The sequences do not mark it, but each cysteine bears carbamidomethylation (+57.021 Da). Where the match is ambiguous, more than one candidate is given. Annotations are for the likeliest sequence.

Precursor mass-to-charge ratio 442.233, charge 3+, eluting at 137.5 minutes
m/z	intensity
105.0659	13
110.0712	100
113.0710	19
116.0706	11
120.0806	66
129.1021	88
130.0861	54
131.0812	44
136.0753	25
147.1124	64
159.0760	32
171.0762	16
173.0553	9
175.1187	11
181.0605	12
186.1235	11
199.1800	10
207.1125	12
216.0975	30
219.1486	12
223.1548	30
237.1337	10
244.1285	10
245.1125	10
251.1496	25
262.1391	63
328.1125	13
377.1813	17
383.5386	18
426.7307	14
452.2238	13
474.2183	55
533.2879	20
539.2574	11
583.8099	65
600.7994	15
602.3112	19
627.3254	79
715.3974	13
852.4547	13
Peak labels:
| m/z | ion |
|---|---|
| 110.07 | imm(H) |
| 129.10 | y1-H2O |
| 130.09 | y1-NH3 |
| 131.08 | a2 |
| 147.11 | y1 |
| 159.08 | b2 |
| 216.10 | int. TN |
| 223.15 | int. HI-CO |
| 237.13 | int. VH |
| 244.13 | y2-H2O |
| 245.11 | y2-NH3 |
| 251.15 | int. HI |
| 262.14 | y2 |
| 328.11 | int. PDD |
| 426.73 | y7²⁺ |
| 452.22 | int. TNVH |
| 474.22 | y4 |
| 533.29 | y9²⁺ |
| 583.81 | y10²⁺ |
| 602.31 | y5 |
| 627.33 | y11²⁺ |
| 715.40 | y6 |
| 852.45 | y7 |
Best candidate: ASTNVHIKPDDK - 99%
Chemical formula: C56H93N17O20 | Monoisotopic mass: 1323.6783 Da | Backbone bonds with an ion: 9 of 11 | Source protein: Trifunctional enzyme subunit alpha, mitochondrial (Bm2467, A0A0H5S3R4) | Residues: 27-38 | Taxon: Brugia malayi | Precursor neutral mass: 1323.677 Da | Cleavage: one end was not made by the enzyme | Stretches of unproven order: N4-V5, P9-D10

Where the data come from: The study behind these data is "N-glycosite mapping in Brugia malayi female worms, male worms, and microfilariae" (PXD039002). Biological source: Brugia malayi. Conditions of this sample: material: whole worms; time: adult male; treatment: PNGase F deglycosylation in 18O water; extract: total tryptic peptides (no enrichment). Digestion protease: trypsin. Tandem mass spectra were obtained on Q Exactive.